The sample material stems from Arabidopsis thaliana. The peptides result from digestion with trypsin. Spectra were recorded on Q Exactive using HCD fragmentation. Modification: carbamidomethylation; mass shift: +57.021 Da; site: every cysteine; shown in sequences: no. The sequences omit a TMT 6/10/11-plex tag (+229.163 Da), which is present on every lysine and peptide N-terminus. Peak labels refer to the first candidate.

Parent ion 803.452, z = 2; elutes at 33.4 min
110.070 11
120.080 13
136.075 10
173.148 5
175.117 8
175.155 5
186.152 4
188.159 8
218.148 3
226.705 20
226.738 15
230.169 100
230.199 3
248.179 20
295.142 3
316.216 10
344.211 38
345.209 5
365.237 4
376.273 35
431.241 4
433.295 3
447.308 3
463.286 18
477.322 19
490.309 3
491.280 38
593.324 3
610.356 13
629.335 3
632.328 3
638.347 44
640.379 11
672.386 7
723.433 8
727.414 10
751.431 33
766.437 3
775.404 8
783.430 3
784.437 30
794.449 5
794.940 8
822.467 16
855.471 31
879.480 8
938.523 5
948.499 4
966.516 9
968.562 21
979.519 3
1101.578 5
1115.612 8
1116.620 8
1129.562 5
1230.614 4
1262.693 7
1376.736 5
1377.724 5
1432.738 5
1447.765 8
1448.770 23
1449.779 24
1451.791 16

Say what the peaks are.
y1 +K = 376.27; y2 +T = 477.32; y3 +Y = 640.38; y4 +S = 727.41; y5 +G = 784.44; y6 +A = 855.47; y7 +L = 968.56; y8 +F = 1115.61; y9 +F = 1262.69; b1 +N = 344.21; b2 +F = 491.28; b3 +F = 638.35; b4 +L = 751.43; b5 +A = 822.47; b6 +G = 879.48; b7 +S = 966.52; b7-H2O = 948.50; a1 = 316.22; a2 = 463.29; a3 = 610.36; a4 = 723.43; a7 = 938.52; parent-H2O++ = 794.45; parent-NH3++ = 794.94; internal FF = 295.14; immonium F = 120.08; immonium Y = 136.08; intact tag = 230.17; b1 iso1 = 345.21; y8 iso1 = 1116.62

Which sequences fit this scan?
NFFLAGSYTK
Certainty: firm, 99%

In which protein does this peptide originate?
Zeta-carotene desaturase, chloroplastic/chromoplastic (ZDS1, Q38893), residues 500 to 509; the same sequence is also encoded elsewhere (other genes: 1).